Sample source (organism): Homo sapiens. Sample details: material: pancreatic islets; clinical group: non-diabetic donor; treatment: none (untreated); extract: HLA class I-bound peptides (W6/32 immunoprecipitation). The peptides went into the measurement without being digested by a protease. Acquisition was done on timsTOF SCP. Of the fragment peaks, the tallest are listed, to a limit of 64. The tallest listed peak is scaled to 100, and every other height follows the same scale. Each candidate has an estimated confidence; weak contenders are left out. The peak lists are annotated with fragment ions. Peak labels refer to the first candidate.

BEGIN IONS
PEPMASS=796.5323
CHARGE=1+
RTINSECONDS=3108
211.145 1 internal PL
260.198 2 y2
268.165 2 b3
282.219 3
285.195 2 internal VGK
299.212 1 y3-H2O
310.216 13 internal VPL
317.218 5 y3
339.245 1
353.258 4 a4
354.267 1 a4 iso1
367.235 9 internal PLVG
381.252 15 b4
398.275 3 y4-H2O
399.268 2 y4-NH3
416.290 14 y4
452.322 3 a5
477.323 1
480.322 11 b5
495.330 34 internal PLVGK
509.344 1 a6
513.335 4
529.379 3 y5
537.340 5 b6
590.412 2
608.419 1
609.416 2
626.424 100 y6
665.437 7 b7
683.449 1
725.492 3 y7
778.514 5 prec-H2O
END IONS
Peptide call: AVPLVGKL
Reliability: almost certain
PTMs: none
Elemental formula: C38H69N9O9
Precursor mass error: +4.0 ppm
Intensity explained: 94%
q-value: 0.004
Protein match: Derlin-1 (DERL1, Q9BUN8)
Position in protein: 24-31
Order not shown by the fragments: none